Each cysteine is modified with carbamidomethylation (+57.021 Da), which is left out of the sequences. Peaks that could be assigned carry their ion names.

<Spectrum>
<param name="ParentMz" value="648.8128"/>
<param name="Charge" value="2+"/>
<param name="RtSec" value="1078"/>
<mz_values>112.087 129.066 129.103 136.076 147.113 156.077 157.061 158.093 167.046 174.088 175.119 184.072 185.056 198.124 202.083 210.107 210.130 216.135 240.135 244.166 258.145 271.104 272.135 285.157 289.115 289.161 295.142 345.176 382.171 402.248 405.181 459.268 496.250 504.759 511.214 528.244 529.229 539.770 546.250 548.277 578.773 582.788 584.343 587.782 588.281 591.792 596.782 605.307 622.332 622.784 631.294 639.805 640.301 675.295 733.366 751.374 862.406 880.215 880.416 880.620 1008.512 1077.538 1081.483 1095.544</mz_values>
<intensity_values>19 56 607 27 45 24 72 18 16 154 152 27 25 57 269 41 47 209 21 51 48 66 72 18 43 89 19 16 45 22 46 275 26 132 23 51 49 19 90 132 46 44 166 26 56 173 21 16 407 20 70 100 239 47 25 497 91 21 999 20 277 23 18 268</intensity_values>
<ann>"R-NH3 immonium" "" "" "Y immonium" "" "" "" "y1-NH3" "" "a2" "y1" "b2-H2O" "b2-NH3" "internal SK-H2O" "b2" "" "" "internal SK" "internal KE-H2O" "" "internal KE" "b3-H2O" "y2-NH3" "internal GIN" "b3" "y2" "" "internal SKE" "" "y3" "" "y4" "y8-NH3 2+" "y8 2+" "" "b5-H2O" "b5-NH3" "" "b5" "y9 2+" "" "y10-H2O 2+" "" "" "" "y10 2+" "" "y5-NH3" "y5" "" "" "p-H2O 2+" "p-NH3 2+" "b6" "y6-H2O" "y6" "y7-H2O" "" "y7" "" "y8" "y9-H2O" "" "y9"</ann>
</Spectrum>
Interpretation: NSSKEEYGINR
Match probability: 99%
Other contenders: none in contention
Formula: C53H85N17O21
Theoretical neutral mass: 1295.6106 Da
Mass error: +0.4 ppm
Backbone bonds with an ion: 10 of 10
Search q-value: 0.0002

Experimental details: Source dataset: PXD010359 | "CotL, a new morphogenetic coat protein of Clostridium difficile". Species: Clostridioides difficile 630. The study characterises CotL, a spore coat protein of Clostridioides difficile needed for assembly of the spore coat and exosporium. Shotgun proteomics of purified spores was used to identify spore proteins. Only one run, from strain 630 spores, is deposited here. Sample details: strain: 630; material: spores; extract: total spore proteins, urea 8 M. Proteins were cut into peptides with trypsin. The mass spectrometer used was Q Exactive HF, with HCD as the fragmentation method.